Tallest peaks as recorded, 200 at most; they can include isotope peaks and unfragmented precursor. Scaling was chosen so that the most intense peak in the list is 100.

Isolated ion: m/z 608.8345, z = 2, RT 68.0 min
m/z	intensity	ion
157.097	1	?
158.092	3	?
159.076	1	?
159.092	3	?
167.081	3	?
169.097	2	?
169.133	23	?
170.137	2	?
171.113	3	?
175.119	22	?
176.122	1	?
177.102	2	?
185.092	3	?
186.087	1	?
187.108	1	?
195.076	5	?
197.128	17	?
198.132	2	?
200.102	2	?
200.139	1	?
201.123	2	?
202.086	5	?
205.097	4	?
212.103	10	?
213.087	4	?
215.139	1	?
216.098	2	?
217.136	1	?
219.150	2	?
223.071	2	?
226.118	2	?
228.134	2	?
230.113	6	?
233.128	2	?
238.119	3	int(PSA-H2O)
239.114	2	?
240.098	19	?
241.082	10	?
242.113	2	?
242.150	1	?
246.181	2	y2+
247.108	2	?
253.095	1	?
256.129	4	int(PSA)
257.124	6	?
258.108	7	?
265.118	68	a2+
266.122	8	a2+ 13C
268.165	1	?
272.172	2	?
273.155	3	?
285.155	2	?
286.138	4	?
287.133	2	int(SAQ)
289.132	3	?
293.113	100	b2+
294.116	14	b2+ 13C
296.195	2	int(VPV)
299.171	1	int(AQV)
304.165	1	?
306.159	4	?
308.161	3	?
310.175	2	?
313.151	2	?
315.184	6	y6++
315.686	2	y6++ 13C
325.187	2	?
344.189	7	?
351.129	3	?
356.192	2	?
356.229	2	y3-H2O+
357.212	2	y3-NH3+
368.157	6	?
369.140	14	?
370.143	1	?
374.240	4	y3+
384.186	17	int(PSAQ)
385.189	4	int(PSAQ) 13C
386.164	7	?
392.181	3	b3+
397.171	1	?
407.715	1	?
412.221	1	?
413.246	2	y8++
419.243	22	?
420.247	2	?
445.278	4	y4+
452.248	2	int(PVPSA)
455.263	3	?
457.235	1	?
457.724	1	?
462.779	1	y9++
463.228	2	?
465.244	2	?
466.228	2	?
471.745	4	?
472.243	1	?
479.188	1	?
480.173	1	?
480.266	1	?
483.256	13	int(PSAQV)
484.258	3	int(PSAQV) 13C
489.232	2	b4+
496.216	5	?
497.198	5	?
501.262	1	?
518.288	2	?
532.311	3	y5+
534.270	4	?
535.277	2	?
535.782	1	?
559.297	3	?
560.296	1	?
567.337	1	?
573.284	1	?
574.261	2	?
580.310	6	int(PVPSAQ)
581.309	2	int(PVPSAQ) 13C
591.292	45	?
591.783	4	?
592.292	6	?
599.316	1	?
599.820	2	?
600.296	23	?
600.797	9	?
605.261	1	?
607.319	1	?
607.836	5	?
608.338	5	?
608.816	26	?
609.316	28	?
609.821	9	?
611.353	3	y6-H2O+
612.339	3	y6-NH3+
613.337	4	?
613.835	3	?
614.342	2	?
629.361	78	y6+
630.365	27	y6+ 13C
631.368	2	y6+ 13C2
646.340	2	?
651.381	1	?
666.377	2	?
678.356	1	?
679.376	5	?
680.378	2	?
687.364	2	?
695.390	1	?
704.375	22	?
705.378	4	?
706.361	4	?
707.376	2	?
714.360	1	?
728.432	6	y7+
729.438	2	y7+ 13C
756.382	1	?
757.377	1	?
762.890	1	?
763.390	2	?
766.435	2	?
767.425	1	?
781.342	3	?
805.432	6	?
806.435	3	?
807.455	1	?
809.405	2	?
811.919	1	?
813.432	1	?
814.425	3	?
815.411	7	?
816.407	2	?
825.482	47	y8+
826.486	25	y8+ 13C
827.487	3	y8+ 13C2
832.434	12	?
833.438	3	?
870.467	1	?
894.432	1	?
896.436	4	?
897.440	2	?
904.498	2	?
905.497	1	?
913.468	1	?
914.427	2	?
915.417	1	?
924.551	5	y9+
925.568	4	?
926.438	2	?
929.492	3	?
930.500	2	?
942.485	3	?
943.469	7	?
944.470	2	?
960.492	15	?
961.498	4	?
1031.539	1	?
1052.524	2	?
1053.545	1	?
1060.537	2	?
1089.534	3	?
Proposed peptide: YEVPVPSAQVK, secure
Elemental formula: C56H89N13O17
Mass error: +3.7 ppm
Matched intensity: 41%
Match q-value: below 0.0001
Protein match: 3-phosphoshikimate 1-carboxyvinyltransferase (aroA, Q5LLK7)
Measured neutral mass: 1215.654 Da
Another precursor seems to contribute: QEQQIGDLMR [z=2] - y1+ 175.12, b2+ 258.11, y2+ 306.16, b3+ 386.16, y3+ 419.24, y4+ 534.27, y5+ 591.29, y6+ 704.38, y7+ 832.43, y8+ 960.49, y9+ 1089.53

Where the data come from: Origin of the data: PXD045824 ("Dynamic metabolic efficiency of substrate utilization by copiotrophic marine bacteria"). The study's record names Alteromonas macleodii and Ruegeria pomeroyi DSS-3. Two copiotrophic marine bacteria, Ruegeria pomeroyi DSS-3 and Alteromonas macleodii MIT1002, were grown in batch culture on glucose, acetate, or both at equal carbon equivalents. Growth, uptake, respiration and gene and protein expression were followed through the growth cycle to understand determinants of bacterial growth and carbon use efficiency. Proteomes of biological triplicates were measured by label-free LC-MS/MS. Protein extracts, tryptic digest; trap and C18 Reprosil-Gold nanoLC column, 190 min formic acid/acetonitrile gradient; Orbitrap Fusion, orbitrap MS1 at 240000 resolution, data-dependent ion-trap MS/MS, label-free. Experimental condition: strain: DSS-3; material: cells; medium: glucose + acetate. Proteins were digested with trypsin. Measurements were performed with Orbitrap Fusion as the instrument.